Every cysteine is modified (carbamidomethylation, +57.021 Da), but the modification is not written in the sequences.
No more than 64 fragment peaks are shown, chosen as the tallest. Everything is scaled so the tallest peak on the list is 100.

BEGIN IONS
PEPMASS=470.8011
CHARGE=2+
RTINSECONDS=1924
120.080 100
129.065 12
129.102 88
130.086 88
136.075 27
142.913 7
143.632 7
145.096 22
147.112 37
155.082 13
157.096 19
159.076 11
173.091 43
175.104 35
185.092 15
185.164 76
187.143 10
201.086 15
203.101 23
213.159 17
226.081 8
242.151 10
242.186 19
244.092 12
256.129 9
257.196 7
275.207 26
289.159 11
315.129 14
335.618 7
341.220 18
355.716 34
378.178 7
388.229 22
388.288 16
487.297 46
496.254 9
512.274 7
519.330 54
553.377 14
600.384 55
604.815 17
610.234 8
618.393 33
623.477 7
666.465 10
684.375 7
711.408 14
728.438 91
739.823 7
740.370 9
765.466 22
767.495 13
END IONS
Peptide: VIQIVVNR
Conf.: confident
Mass error: +1.2 ppm
Share of listed intensity explained: 28%
Backbone bonds with an ion: 5 of 7
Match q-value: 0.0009
Organism: Caenorhabditis elegans
Fragment assignments:
ion	m/z
y6	728.438
a2	185.164
y5	600.384
y4	487.297
y3	388.229
b3	341.220
b2	213.159
y6-NH3	711.408
b5	553.377
y2	289.159

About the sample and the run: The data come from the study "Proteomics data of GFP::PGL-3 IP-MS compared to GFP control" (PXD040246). The sample derives from Caenorhabditis elegans. Sample conditions: material: embryos; treatment: heat stress (26 °C); extract: GFP-Trap immunoprecipitation. Protein cleavage by trypsin. Spectra were recorded on Orbitrap Exploris 480 using HCD fragmentation.